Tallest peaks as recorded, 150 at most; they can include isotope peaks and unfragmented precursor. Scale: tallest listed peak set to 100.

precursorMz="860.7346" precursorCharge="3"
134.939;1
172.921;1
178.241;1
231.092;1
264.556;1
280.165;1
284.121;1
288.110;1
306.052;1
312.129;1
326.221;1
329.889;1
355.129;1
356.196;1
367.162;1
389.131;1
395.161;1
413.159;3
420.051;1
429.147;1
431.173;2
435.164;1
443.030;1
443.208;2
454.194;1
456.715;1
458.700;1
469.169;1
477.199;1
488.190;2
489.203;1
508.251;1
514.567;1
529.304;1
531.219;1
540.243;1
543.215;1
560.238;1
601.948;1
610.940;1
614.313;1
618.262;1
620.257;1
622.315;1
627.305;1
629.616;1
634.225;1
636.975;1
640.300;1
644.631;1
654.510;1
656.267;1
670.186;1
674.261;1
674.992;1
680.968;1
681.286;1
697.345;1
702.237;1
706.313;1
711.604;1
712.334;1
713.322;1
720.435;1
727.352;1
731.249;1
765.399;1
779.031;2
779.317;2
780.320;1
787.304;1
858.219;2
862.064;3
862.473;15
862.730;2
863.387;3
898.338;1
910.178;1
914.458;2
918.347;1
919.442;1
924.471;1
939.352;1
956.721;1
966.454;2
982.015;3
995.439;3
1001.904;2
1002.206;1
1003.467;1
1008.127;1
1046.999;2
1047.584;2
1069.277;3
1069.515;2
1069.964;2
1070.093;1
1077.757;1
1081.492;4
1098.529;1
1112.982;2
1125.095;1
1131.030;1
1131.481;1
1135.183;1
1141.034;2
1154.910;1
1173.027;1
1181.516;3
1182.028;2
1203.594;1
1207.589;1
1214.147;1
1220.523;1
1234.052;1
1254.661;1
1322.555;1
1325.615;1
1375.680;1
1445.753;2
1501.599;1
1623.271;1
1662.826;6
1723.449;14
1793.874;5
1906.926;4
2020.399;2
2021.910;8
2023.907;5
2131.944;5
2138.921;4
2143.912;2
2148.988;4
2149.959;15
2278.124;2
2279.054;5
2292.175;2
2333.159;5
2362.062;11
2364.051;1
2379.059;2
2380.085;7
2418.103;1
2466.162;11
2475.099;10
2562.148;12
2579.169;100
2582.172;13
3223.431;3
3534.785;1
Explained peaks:
2362.062 → b21
2475.099 → b22
2021.910 → y17
2380.085 → y21
1662.826 → y14
2279.054 → y20
1793.874 → y15
1081.492 → y9
1181.516 → b21 2+
413.159 → b4-H2O
488.190 → b5
1112.982 → b20 2+
1046.999 → y18 2+
1182.028 → b21 2+ isotope
431.173 → b4
787.304 → b8
1131.030 → y20-H2O 2+
1173.027 → b21-NH3 2+
1003.467 → b18-NH3 2+
1234.052 → y22 2+
918.347 → b9
284.121 → b3-H2O
540.243 → y5-H2O
356.196 → y3
Candidate sequences:
1) [+42.0106]-ASTEGANNMPKQVEVRMHDSHLS (90%)
Mods: acetylation on the N-terminus | Mass error: -1.4 ppm | Share of listed intensity explained: 20% | Cleavages seen: 12 of 22 | Source protein: Excitatory amino acid transporter 2 (Slc1a2, P43006)

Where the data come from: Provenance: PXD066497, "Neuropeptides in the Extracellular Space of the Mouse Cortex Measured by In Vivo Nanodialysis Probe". Species sampled: Mus musculus. The peptides were not produced by a protease digestion step. Acquired on timsTOF Pro.